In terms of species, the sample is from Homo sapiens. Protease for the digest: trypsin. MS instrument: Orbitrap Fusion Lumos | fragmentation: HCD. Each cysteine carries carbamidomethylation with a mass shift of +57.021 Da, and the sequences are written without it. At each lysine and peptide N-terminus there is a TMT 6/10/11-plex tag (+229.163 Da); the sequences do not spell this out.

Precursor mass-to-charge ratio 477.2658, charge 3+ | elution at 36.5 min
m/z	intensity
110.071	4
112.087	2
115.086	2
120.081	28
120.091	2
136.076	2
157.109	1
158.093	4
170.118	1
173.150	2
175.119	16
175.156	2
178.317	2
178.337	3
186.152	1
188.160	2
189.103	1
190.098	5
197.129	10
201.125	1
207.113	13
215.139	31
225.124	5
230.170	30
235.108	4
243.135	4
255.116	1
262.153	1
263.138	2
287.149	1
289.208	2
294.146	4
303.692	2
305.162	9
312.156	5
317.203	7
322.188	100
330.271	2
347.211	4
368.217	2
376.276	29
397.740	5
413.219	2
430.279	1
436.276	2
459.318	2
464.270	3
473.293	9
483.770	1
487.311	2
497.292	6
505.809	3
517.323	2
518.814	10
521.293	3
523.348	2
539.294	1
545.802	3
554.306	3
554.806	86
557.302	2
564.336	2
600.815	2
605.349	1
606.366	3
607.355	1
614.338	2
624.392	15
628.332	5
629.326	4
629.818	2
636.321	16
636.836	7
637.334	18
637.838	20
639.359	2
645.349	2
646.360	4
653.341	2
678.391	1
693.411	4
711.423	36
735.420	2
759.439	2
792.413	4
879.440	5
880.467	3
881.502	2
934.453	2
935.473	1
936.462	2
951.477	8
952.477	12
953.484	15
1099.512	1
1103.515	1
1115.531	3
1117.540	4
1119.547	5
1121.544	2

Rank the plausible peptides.
#1 SFGDKDFR, probability 0.99

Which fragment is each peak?
175.119 y1, 322.188 y2, 397.740 y4^2+, 557.302 y7^2+, 317.203 b1, 464.270 b2, 521.293 b3, 636.321 b4, 497.292 b5^2+, 554.806 b6^2+, 157.109 y1-18, 158.093 y1-17, 305.162 y2-17, 545.802 b6-18^2+, 289.208 a1, 436.276 a2, 473.293 int. DK, 112.087 R-17 immonium, 120.081 F immonium, 230.170 tag ion

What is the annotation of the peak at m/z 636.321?
m/z 636.321 is labelled b4, which refers to the first 4 residues (SFGD), charge 1+.